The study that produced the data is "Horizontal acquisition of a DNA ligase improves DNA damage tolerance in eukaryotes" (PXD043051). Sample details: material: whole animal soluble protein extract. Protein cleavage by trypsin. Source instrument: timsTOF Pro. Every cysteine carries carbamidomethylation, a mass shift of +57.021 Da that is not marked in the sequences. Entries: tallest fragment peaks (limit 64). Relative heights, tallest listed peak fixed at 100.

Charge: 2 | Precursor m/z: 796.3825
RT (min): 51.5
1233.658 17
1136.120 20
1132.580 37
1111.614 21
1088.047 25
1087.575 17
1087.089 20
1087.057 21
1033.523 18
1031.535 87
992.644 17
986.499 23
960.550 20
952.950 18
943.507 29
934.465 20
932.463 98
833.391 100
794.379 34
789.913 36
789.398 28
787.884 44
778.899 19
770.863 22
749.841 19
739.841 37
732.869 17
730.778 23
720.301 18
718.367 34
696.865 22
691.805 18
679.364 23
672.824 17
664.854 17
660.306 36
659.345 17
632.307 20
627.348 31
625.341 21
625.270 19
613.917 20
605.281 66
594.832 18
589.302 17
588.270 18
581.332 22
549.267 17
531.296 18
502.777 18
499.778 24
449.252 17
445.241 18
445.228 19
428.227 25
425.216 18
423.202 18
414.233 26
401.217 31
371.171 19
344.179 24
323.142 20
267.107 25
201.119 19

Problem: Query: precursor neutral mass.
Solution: With 1.00728 as the proton mass, (m/z − 1.00728) × 2 = 1590.750 Da.

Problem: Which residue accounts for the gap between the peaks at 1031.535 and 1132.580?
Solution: Gap: 101.045 | Match: threonine (T) | Residue mass: 101.048

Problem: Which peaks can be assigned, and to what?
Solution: 605.28 -> y6, 718.37 -> y7 +L, 833.39 -> y8 +D, 932.46 -> y9 +V, 1031.54 -> y10 +V, 1132.58 -> y11 +T, 739.84 -> y14++ +EGC, 660.31 -> b6, 632.31 -> a6

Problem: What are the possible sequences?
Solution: LEGCTVVDLGCGVGR (99%)

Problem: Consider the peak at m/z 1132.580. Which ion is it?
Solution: For m/z 1132.580, the assignment is y11: the last 11 residues (TVVDLGCGVGR), charge 1+.

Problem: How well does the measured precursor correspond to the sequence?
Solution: The m/z should be 796.3820 in theory, so the error is +0.6 ppm.